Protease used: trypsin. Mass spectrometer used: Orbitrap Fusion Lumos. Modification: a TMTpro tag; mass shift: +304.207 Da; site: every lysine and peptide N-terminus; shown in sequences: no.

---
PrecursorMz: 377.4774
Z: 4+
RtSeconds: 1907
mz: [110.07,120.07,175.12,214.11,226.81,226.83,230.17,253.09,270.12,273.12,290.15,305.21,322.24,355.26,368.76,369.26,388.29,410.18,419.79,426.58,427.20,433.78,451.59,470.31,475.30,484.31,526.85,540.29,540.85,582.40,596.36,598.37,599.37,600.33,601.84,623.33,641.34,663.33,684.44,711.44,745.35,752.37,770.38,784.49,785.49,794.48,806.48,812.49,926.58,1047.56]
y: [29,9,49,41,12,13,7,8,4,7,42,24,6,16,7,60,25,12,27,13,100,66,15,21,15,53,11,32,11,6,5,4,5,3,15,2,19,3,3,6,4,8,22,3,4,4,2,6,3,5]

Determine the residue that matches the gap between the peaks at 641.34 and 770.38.
The match is glutamate (E): gap 129.04, residue mass 129.04.

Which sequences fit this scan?
1) KETLHDR | 99%

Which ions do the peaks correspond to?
{"110.07": "H immonium", "175.12": "y1", "214.11": "y3²⁺", "253.09": "int HD", "273.12": "y2-NH3", "290.15": "y2", "305.21": "tag ion", "369.26": "b1²⁺", "410.18": "y3-NH3", "427.20": "y3", "433.78": "b2²⁺", "475.30": "b3-H2O²⁺", "484.31": "b3²⁺", "540.29": "y4", "540.85": "b4²⁺", "623.33": "y5-H2O", "641.34": "y5", "752.37": "y6-H2O", "770.38": "y6"}

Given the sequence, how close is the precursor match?
Calc. m/z 377.4776, error -0.4 ppm.

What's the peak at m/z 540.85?
The peak at m/z 540.85 is the ion b4²⁺, which here means the first 4 residues (KETL), charge 2+.

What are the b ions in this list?
b1, b2, b3 and b4.

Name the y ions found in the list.
y1, y2, y3, y4, y5 and y6.